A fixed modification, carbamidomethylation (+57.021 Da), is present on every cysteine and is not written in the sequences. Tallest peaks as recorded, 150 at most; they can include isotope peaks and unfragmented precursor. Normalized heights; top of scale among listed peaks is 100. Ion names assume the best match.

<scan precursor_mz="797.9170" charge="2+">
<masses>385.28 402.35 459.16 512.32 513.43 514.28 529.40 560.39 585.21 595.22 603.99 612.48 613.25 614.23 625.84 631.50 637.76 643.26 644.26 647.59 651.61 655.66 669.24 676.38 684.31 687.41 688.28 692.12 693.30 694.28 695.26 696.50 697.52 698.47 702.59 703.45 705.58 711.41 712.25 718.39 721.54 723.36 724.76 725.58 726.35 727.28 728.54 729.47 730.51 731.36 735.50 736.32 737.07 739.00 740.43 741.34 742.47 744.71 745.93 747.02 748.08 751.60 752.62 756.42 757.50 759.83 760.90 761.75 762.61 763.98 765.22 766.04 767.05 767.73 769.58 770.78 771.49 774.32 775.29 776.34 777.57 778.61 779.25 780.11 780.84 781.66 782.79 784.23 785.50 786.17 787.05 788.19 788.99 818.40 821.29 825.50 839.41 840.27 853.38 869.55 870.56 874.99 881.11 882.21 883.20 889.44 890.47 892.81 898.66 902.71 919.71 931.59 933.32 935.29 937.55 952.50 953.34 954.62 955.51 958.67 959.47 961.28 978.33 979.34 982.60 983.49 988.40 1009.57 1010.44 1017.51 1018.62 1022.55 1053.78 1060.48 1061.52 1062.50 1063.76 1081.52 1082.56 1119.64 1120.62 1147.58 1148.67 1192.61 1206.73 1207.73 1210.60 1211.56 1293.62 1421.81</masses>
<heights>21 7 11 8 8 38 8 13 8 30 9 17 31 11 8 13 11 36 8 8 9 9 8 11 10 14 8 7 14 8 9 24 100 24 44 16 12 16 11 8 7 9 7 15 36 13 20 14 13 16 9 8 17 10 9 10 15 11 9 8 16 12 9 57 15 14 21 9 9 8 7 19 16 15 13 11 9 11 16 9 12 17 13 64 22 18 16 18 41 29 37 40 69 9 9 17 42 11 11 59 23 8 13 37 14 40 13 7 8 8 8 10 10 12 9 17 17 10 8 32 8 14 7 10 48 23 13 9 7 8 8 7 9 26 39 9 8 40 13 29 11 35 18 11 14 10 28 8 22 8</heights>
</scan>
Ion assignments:
y3 385.28
y4 514.28
y5 643.26
y6 756.42
y7 869.55
y8 982.60
y9 1119.64
y10 1206.73
y10++ 603.99
y11 1293.62
y11++ 647.59
y12 1421.81
b5 613.25
b6 726.35
b7 839.41
b8 952.50
b9 1081.52
b10 1210.60
b4-NH3 459.16
b5-H2O 595.22
b10-H2O 1192.61
a5 585.21
p-H2O++ 788.99
b5 isotope 614.23
y5 isotope 644.26
b6 isotope 727.28
y6 isotope 757.50
b7 isotope 840.27
y7 isotope 870.56
y8 isotope 983.49
b9 isotope 1082.56
y9 isotope 1120.62
y10 isotope 1207.73
b10 isotope 1211.56
Putative IDs: {"(ac)-MQSSHLLLEEPIR": "99%"}
Modifications: acetylation on the N-terminus
Chemical formula: C69H115N19O22S
Monoisotopic mass: 1593.8185 Da
Mass error: +0.6 ppm
Explained intensity: 32%
Cleavages seen: 10 of 12
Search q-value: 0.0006
Taxon: Ceratopteris richardii

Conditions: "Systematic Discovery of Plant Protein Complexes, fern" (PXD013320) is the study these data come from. Organism of origin: Ceratopteris richardii. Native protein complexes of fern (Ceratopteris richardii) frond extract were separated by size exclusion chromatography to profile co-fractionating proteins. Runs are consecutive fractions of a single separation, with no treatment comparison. Conditions of this sample: run type: fraction series; material: frond extract; extract: native extract, size exclusion chromatography. Proteins were proteolysed with trypsin. MS instrument: Orbitrap Fusion. The fragment scans are low resolution (about ±0.5 m/z).